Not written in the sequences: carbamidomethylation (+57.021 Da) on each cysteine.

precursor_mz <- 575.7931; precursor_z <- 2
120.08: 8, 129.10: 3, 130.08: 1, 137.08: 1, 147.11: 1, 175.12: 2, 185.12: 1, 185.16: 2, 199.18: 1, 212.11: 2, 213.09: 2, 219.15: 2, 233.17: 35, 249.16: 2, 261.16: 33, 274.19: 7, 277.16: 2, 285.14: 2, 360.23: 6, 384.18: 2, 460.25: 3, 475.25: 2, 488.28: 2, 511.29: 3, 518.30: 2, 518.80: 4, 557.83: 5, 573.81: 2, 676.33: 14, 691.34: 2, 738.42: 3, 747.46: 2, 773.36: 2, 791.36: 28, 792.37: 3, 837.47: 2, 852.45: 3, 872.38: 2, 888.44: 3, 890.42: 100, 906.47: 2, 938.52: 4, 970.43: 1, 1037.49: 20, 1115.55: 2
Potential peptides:
1) IFVDTDADVR [confident]
Calculated mass: 1149.5666 Da | Precursor mass error: +4.4 ppm | Cleavages seen: 6 of 9 | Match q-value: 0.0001
Ions assigned: {"immonium F": 120.08, "a2": 233.17, "b2": 261.16, "y2": 274.19, "b3": 360.23, "y4": 460.25, "b4": 475.25, "y6": 676.33, "b6": 691.34, "y7-18": 773.36, "y7": 791.36, "y8": 890.42, "y9": 1037.49}

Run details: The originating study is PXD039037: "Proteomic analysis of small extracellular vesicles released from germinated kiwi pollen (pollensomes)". The sample originates from Actinidia chinensis. EVs pelleted by ultracentrifugation (100000 g) from germination medium, lysed in RIPA, S-trap trypsin digestion, RP-HPLC (C18 microflow) on TripleTOF 6600+, data-dependent acquisition (Top 30). Sample conditions: material: extracellular vesicles from pollen; treatment: germinated pollen; medium: germination medium (10% sucrose, boric acid, calcium nitrate). Protein digestion was performed with trypsin. Source instrument: TripleTOF 6600.